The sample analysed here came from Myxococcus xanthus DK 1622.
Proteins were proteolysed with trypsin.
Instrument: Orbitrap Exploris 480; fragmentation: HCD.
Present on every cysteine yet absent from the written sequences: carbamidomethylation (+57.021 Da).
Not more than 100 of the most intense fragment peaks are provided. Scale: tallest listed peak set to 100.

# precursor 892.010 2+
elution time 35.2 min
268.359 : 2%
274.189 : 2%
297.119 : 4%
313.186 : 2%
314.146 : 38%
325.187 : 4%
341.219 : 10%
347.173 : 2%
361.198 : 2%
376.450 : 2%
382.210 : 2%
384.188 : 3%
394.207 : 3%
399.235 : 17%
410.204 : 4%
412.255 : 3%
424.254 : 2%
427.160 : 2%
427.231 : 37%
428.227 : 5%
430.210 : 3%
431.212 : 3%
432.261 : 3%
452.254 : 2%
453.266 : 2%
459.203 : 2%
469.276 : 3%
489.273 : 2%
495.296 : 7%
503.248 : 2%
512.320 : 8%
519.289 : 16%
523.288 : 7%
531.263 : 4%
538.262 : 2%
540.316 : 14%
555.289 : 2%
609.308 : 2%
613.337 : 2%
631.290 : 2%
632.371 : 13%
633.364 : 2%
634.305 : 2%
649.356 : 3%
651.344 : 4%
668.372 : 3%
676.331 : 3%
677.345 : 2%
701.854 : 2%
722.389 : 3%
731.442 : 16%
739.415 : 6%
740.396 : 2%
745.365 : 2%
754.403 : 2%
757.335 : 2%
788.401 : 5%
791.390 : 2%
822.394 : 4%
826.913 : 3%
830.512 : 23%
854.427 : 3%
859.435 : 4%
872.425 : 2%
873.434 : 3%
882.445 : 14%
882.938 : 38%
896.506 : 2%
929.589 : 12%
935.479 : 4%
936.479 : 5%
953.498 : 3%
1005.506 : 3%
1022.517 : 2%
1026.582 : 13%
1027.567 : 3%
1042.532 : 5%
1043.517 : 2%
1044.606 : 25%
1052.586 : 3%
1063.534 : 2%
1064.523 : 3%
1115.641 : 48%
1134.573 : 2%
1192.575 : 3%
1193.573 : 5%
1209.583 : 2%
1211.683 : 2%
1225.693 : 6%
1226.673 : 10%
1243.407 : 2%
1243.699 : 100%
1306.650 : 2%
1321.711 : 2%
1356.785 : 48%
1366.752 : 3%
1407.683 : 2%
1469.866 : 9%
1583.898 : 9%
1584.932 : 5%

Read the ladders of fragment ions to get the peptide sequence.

The uncharged mass of the precursor at m/z 892.010 (2+) is 1782.005 Da.

y ions read from the C-terminal end; the starting point is water plus a proton (19.018):
y2 274.189: +255.171 = possibly R + V
y4 432.261: +158.072 = possibly A + S, or G + T
y5 519.289: +87.028 = S
y6 632.371: +113.082 = L/I
y7 731.442: +99.071 = V
y8 830.512: +99.070 = V
y9 929.589: +99.077 = V
y10 1044.606: +115.017 = D
y11 1115.641: +71.035 = A
y12 1243.699: +128.058 = Q
y13 1356.785: +113.086 = L/I
y14 1469.866: +113.081 = L/I
y15 1583.898: +114.032 = N
Last y -> MH+ (whole peptide): 199.11 = possibly A + K, or A + Q

b series from the N-terminal end, starting value H+ (1.007):
b? 314.146: +313.139 = unidentified residues
b? 427.231: +113.085 = L/I
b? 540.316: +113.085 = L/I
b? 668.372: +128.056 = Q
b? 739.415: +71.043 = A
b? 854.427: +115.012 = D
b? 953.498: +99.071 = V
b? 1052.586: +99.088 = V

Result: [199.11]NLLQADVVVLS[158.072][255.171], incomplete where a mass is shown. L = Leu or Ile.

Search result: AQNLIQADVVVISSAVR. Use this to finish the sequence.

199.11 Da is AQ, whose residues add up to 199.096.
158.072 Da is SA, whose residues add up to 158.069.
255.171 Da is VR, whose residues add up to 255.170.
Its calculated mass is 1782.000 Da, and the precursor gives 1782.005.

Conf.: very strong
Peaks accounted for:
274.189	y2
297.119	b3-17
313.186	internal IQA
314.146	b3
341.219	internal NLI
399.235	a4
410.204	b4-17
427.231	b4
432.261	y4
469.276	internal QNLI
512.320	a5
519.289	y5
523.288	b5-17
540.316	b5
632.371	y6
651.344	b6-17
668.372	b6
722.389	b7-17
731.442	y7
739.415	b7
830.512	y8
854.427	b8
929.589	y9
936.479	b9-17
953.498	b9
1026.582	y10-18
1027.567	y10-17
1044.606	y10
1052.586	b10
1115.641	y11
1225.693	y12-18
1226.673	y12-17
1243.699	y12
1356.785	y13
1469.866	y14
1583.898	y15